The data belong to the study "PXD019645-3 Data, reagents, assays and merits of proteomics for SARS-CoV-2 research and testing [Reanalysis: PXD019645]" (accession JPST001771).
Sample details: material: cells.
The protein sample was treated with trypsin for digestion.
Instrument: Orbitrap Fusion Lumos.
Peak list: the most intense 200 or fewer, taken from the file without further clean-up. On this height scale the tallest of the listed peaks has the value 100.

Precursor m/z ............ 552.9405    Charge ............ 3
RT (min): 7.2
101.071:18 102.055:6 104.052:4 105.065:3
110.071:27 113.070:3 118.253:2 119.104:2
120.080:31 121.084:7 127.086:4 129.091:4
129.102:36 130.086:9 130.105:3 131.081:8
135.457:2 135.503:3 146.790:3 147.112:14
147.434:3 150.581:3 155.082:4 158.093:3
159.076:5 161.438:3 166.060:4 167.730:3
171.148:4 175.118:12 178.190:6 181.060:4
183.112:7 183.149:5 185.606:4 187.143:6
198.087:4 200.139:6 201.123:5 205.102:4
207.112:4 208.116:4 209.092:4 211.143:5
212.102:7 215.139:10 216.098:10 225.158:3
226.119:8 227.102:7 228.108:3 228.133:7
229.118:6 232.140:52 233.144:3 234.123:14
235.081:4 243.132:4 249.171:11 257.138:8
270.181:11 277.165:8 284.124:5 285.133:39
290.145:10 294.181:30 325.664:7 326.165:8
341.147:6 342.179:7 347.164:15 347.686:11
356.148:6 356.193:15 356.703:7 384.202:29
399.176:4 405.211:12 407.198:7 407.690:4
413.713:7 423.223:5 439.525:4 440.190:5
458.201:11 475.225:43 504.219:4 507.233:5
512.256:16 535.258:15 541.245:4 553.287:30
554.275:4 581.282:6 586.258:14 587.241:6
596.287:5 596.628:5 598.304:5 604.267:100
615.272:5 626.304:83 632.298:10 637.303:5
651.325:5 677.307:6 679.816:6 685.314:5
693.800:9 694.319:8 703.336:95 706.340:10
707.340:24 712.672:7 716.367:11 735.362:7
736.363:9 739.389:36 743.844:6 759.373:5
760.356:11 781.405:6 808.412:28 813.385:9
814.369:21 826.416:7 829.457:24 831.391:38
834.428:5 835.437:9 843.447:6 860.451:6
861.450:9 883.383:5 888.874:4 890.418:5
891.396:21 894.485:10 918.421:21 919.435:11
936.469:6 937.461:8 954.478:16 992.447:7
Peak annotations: y1 +R at 175.118 | y2 +G at 232.140 | y3 +D at 347.164 | y4 +Q at 475.225 | y5 +E at 604.267 | y6 +V at 703.336 | y7 +Q at 831.391 | y8 +S at 918.421 | y11++ +QNL at 637.303 | b2 +FH at 285.133 | b3 +V at 384.202 | b4 +Q at 512.256 | b5 +N at 626.304 | b6 +L at 739.389 | b7 +S at 826.416 | b7++ at 413.713 | b8 +Q at 954.478 | y1-NH3 at 158.093 | y4-NH3 at 458.201 | y5-H2O at 586.258 | y5-NH3 at 587.241 | y7-H2O at 813.385 | y7-NH3 at 814.369 | y7-H2O++ at 407.198 | y7-NH3++ at 407.690 | b7-H2O at 808.412 | b8-H2O at 936.469 | a2 at 257.138 | a5 at 598.304 | LS-H2O internal at 183.112 | SQ-H2O internal at 198.087 | VQ-CO internal at 200.139 | LS internal at 201.123 | SQ internal at 216.098 | VQ internal at 228.133 | VE internal at 229.118 | VQN internal at 342.179 | QNL internal at 356.193 | immonium Q at 101.071 | immonium E at 102.055 | immonium H at 110.071 | immonium F at 120.080 | immonium F 13C at 121.084 | y2 13C at 233.144
Leading candidate: FHVQNLSQVEQDGR - high, 99%
PTMs: none | Calculated mass: 1655.8016 Da | Mass error: -1.2 ppm | Explained intensity: 55% | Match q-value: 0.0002 | Measured neutral mass: 1655.800 Da